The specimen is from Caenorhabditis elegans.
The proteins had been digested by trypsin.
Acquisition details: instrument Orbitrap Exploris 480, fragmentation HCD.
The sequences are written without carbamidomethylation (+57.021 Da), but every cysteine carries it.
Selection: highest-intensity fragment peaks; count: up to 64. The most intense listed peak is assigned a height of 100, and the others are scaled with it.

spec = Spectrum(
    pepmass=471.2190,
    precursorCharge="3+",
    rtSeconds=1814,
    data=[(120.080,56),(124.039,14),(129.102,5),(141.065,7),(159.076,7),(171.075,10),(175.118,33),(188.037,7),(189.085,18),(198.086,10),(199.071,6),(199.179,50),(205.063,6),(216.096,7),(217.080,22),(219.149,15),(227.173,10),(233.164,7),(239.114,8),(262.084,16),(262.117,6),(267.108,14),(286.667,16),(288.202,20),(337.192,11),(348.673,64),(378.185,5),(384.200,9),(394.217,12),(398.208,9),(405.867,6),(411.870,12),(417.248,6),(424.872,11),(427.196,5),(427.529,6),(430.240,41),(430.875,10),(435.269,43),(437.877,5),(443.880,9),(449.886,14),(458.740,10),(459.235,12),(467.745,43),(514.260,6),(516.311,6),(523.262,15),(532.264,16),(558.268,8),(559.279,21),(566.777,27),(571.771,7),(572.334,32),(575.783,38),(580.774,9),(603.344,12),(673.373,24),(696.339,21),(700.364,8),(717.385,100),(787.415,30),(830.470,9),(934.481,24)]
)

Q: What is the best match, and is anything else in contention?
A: GGM(+15.99)SEFNTHFIR
ID confidence: 0.99
Other possibilities: none

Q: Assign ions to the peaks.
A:
y1	175.118
y2	288.202
y3	435.269
y4	572.334
y4++	286.667
y5	673.373
y5++	337.192
y6	787.415
y6++	394.217
y7	934.481
y7++	467.745
y8++	532.264
y9++	575.783
b3	262.084
y7-H2O++	458.740
y7-NH3++	459.235
y8-H2O++	523.262
y9-H2O++	566.777
b3-CH4SO	198.086
precursor-CH4SO+++	449.886
int(SE-CO)	189.085
int(SE-H2O)	199.071
int(GM(+15.99))	205.063
int(NT)	216.096
int(SE)	217.080
int(TH)	239.114
int(FN)	262.117
F immonium	120.080